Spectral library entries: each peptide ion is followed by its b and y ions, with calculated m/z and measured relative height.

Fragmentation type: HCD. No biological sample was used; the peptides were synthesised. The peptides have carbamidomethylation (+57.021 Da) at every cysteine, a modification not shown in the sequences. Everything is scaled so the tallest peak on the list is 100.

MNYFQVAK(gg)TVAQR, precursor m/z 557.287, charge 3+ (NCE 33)
175.12 15 y1
246.09 41 b2
303.18 13 y2
374.21 51 y3
408.74 16 y6++
409.15 17 b3
444.26 10 y7++
473.28 39 y4
493.79 5 y8++
556.22 6 b4
574.33 100 y5
631.35 11 y10++
684.28 5 b5
712.89 11 y11++
769.91 5 y12++
783.35 3 b6
816.47 36 y6
854.39 3 b7
887.51 65 y7
986.57 38 y8
1114.63 21 y9
1261.70 6 y10

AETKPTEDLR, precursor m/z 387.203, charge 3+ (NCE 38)
175.12 21 y1
201.09 7 b2
288.20 100 y2
365.69 5 y6++
403.23 9 y3
532.27 6 y4
633.32 14 y5
730.37 57 y6
858.47 1 y7

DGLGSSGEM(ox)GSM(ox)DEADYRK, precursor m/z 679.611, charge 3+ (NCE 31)
147.11 4 y1
173.06 18 b2
233.64 2 y3++
286.14 25 b3
303.21 7 y2
326.67 2 y5++
343.16 11 b4
391.20 2 y6++
430.19 3 b5
448.71 2 y7++
466.28 55 y3
517.23 1 b6
522.23 2 y8++
565.74 4 y9++
581.30 15 y4
594.25 9 y10++
652.34 18 y5
667.77 23 y11++
732.29 8 y12++
760.80 34 y13++
781.38 22 y6
804.32 40 y14++
847.84 33 y15++
850.32 2 b9
876.35 100 y16++
896.41 15 y7
932.89 3 y17++
961.40 1 y18++
1043.45 7 y8
1130.48 5 y9
1187.50 17 y10
1334.54 3 y11

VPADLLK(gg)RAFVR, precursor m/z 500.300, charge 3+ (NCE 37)
175.12 12 y1
197.13 3 b2
268.17 7 b3
274.19 2 y2
324.70 1 y5++
421.26 3 y3
445.77 4 y6++
492.29 4 y4
502.31 8 y7++
558.85 43 y8++
616.37 51 y9++
651.89 100 y10++
700.41 46 y11++
1225.71 1 b10

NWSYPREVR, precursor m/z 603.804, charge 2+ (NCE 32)
175.12 56 y1
274.19 100 y2
301.13 27 b2
328.70 7 y5++
388.16 8 b3
403.23 5 y3
410.23 4 y6++
453.74 5 y7++
546.78 8 y8++
656.38 8 y5
804.38 7 b6
819.45 4 y6
933.42 35 b7
1032.49 8 b8

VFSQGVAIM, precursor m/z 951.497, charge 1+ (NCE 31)
247.14 62 b2
263.14 12 y2
334.18 26 b3
462.23 25 b4
490.27 19 y5
519.26 100 b5
618.33 49 y6
689.36 61 b7
802.45 17 b8